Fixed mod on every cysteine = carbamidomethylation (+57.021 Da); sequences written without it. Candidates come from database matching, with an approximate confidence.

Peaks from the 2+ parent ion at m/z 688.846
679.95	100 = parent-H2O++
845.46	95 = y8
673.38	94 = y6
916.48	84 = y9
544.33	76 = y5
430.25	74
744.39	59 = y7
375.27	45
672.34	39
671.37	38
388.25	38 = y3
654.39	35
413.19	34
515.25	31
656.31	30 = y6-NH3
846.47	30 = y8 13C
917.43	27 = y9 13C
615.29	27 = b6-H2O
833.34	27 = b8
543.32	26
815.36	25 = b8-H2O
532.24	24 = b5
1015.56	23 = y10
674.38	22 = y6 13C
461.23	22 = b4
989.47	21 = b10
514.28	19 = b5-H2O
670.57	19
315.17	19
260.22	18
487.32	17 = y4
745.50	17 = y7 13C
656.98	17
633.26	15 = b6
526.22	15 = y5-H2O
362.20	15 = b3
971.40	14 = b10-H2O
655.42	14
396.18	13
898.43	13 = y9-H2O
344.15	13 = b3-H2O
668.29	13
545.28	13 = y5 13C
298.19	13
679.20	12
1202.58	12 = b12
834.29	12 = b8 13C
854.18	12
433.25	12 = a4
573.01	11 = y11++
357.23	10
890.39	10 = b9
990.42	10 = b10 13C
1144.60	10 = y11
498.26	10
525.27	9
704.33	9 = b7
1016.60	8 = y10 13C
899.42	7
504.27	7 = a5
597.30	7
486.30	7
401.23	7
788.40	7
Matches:
* MTEVATAEGVNVR (confident)
Elemental formula: C56H97N17O21S | Calculated monoisotopic mass: 1375.6766 Da | Bonds covered: 10 of 12 | Protein match: Adenosine kinase (CHLRE_03g204601v5, A0A2K3DZ72) | Measured neutral mass: 1375.677 Da

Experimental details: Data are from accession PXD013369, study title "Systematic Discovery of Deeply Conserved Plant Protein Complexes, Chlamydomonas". Biological source: Chlamydomonas reinhardtii. Conditions of this sample: run type: fraction series; material: whole cells; fraction: 50. Digest: trypsin. Fragmentation mode: CID. MS2 resolution: low (0.5 m/z tolerance).